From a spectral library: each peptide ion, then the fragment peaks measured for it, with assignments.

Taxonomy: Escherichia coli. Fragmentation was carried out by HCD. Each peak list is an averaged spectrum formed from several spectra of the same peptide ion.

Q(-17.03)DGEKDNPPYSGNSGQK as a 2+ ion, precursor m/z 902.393
108.41 <10>
129.10 <31> (y1-18)
138.05 <19>
138.73 <11>
153.48 <10>
172.64 <11>
174.45 <11>
204.09 <15>
217.00 <23>
217.03 <20>
303.43 <45>
419.22 <13> (y4)
590.28 <16>
638.24 <20> (b6-18)
656.25 <34> (b6)
677.32 <14> (y7)
696.32 <14> (y13^2)
734.78 <12>
753.28 <18>
770.30 <54> (b7)
786.20 <20>
789.37 <29> (y15^2)
797.37 <12>
867.35 <13> (b8)
884.42 <14>
884.68 <14>
893.39 <19> (precursor-18^2)
893.88 <24> (precursor-17^2)
937.44 <30> (y9)
1034.49 <100> (y10)
1148.53 <17> (y11)
Confidence: confident, 99%

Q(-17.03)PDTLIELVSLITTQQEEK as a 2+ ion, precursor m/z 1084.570
101.07 <7> (immonium Q)
129.10 <8> (y1-18)
130.09 <6> (y1-17)
147.11 <10> (y1)
175.12 <10>
189.09 <23> (int DT-28)
199.07 <17> (int DT-18)
201.12 <7> (int SL)
209.09 <20> (b2)
217.08 <10> (int DT)
258.15 <7> (y2-18)
276.16 <7> (y2)
324.12 <8> (b3)
369.14 <6>
381.14 <14>
397.17 <20> (a4)
405.20 <7> (y3)
407.16 <97> (b4-18)
411.22 <6>
425.17 <100> (b4)
466.23 <7>
492.25 <17>
510.26 <17> (a5)
515.25 <7> (y4-18)
516.23 <10> (y4-17)
520.24 <53> (b5-18)
533.26 <15> (y4)
538.25 <66> (b5)
623.34 <7> (a6)
644.29 <8> (y5-17)
651.33 <36> (b6)
661.32 <12> (y5)
762.36 <19> (y6)
780.38 <19> (b7)
863.41 <28> (y7)
976.50 <15> (y8)
1089.58 <7> (y9)
1176.61 <19> (y10)
1275.68 <8> (y11)
1517.83 <6>
Confidence: confident, 99%

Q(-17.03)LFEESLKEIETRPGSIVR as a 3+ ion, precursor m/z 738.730
104.05 <20>
120.08 <56> (immonium F)
129.10 <13>
133.04 <18>
136.08 <89>
175.12 <14> (y1)
232.11 <11>
261.15 <25>
273.12 <12>
277.12 <18>
283.14 <26>
303.45 <22>
320.12 <20>
372.19 <25> (b3)
390.20 <22> (int LFE)
396.23 <11>
443.27 <41> (y8^2)
503.28 <18>
564.33 <17> (y10^2)
571.99 <14>
628.85 <28> (y11^2)
650.35 <13>
664.02 <30> (y17^3)
668.34 <10>
692.90 <33> (y12^2)
707.37 <93>
732.72 <15> (precursor-18^3)
733.06 <23> (precursor-17^3)
733.37 <17>
749.44 <23> (y13^2)
792.96 <52> (y14^2)
799.38 <21>
806.44 <42>
857.48 <33> (y15^2)
921.99 <18> (y16^2)
922.50 <25> (y16^2+i)
966.47 <100>
1005.47 <12>
1079.55 <23>
1136.50 <20>
Confidence: confident, 99%